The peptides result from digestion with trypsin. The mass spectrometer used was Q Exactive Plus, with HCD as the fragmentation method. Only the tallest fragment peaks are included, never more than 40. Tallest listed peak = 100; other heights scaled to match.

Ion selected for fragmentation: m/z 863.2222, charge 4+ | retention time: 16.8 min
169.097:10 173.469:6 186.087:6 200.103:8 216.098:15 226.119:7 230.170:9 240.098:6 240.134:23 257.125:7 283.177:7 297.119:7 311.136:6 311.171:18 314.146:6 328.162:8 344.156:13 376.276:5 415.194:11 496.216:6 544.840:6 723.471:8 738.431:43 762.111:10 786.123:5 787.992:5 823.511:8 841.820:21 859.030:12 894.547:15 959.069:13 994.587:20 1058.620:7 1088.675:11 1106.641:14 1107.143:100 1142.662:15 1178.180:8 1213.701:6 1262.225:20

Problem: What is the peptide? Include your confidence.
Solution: SQQAQQGQAPAAAPQAEAAAEK[+229.1629]PK[+229.1629]EEK[+229.1629] [99%]

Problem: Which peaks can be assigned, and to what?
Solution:
AP internal: 169.097
QG internal: 186.087
QA internal: 200.103
b2: 216.098
PQ internal: 226.119
intact tag: 230.170
APA internal: 240.134
QQ internal: 257.125
APAA internal: 311.171
QQG internal: 314.146
QQA internal: 328.162
b3: 344.156
y1: 376.276
b4: 415.194
y5++: 544.840
y6++: 723.471
y14+++: 738.431
y15+++: 762.111
y7++: 787.992
y8++: 823.511
y18+++: 841.820
y9++: 859.030
y10++: 894.547
y11++: 959.069
y12++: 994.587
y13++: 1058.620
y5: 1088.675
y14++: 1107.143
y15++: 1142.662
y16++: 1178.180
y17++: 1213.701
y18++: 1262.225

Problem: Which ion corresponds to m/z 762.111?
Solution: You are looking at y15+++ at m/z 762.111, which corresponds to the last 15 residues (APQAEAAAEKPKEEK), charge 3+.